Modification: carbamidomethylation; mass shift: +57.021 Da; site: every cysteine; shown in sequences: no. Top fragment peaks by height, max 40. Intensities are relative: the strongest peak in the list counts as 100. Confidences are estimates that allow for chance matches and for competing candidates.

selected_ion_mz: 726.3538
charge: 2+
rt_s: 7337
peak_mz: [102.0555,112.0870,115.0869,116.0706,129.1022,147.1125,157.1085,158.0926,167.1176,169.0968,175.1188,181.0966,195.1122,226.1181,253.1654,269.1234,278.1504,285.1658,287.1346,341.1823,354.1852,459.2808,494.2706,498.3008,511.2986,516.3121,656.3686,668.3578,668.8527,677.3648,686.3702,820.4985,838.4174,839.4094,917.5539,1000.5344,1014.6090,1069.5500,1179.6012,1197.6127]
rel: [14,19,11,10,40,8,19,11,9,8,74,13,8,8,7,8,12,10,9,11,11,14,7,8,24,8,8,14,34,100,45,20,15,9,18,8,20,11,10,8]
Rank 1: RQS[+79.9663]NLQEVLER
Probability correct: 99%
Modifications: phosphorylation on S3; Elemental formula: C56H99N20O23P; Theoretical neutral mass: 1450.6930 Da; Explained intensity: 48%; Cleavages seen: 4 of 10; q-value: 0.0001; Protein's organism: Homo sapiens; Measured neutral mass: 1450.693 Da
Ion assignments: 175.1188 y1; 516.3121 y4; 1000.5344 y8; 285.1658 b2; 157.1085 y1-H2O; 158.0926 y1-NH3; 287.1346 y2-NH3; 498.3008 y4-H2O; 1069.5500 y9-H3PO4; 1197.6127 y10-H3PO4; 354.1852 b3-H3PO4; 838.4174 b7-H3PO4; 1179.6012 b10-H3PO4; 677.3648 precursor-H3PO4^2; 102.0555 imm(E); 112.0870 imm(R-NH3)

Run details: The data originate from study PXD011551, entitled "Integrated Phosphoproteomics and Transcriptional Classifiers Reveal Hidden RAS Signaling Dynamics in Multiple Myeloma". The sample is from Homo sapiens. Conditions of this sample: health: multiple myeloma; strain: MM.1S; extract: phosphopeptide enrichment (Fe3+-IMAC). Digestion enzyme: trypsin. Which instrument and fragmentation? Q Exactive Plus and HCD.